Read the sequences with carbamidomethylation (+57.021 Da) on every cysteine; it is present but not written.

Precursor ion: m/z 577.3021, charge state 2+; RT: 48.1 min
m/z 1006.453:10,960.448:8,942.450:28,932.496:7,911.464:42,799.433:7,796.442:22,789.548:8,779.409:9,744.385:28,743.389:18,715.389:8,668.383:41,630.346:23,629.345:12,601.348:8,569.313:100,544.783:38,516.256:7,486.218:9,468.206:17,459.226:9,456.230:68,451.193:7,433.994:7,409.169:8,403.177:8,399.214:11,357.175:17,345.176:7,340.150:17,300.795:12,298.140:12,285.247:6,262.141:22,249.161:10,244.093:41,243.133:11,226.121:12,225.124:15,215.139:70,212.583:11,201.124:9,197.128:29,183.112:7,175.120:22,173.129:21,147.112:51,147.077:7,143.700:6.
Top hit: EIDQVIGSHR
Posterior probability: 0.99
Not ruled out: none
Molecular formula: C48H80N16O17 | Calculated mass: 1152.5887 Da | Precursor mass error: +0.8 ppm | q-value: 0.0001 | Measured neutral mass: 1152.590 Da | Order not fixed by the main ion series: E1-I2, S8-H9
Interpreted peaks: 175.120 y1; 215.139 a2; 225.124 b2-H2O; 243.133 b2; 244.093 int(DQ); 340.150 b3-H2O; 357.175 int(IDQ); 399.214 y3; 456.230 y4; 468.206 b4-H2O; 486.218 b4; 569.313 y5; 668.383 y6; 779.409 y7-NH3; 796.442 y7; 911.464 y8

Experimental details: Sampled organism(s): Rattus norvegicus. Recorded for this sample: strain: Sprague-Dawley; material: liver; treatment: disulfiram; dose: 100 mg/kg body weight; medium: standard diet; time: 12 weeks. Enzyme used for proteolysis: trypsin. Instrument = Q Exactive; fragmentation = HCD.